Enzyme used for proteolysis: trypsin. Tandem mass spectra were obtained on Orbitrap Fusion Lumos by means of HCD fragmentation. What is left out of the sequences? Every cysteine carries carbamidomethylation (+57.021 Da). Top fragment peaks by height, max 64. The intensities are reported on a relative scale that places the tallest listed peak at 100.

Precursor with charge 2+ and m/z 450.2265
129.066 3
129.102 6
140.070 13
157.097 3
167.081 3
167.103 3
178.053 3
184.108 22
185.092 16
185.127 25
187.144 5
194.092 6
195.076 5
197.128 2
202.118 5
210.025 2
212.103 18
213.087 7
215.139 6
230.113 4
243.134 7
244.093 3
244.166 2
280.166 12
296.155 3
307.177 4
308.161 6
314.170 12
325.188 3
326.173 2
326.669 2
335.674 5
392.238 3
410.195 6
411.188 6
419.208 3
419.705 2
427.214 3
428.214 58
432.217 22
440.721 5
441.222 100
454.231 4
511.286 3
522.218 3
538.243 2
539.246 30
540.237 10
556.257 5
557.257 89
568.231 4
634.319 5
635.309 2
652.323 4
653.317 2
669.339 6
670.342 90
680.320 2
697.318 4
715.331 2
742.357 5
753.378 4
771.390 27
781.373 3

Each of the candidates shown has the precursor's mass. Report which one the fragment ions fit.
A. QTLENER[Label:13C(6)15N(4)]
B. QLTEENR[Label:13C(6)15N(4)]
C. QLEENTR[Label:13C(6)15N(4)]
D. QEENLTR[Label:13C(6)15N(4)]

The peptide is QTLENER[Label:13C(6)15N(4)] (A).

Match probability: 99%
Peaks accounted for:
185.127  y1+
187.144  internal-TL-CO
197.128  internal-TL-H2O
202.118  a2+
212.103  b2-H2O+
213.087  b2-NH3+
215.139  internal-TL
230.113  b2+
243.134  internal-LE
244.093  internal-EN
314.170  y2+
325.188  b3-H2O+
326.173  b3-NH3+
326.669  y5-H2O++
335.674  y5++
411.188  y3-NH3+
428.214  y3+
441.222  p-H2O++
454.231  b4-H2O+
539.246  y4-H2O+
557.257  y4+
653.317  y5-NH3+
670.342  y5+
697.318  b6-H2O+
715.331  b6+
753.378  y6-H2O+
771.390  y6+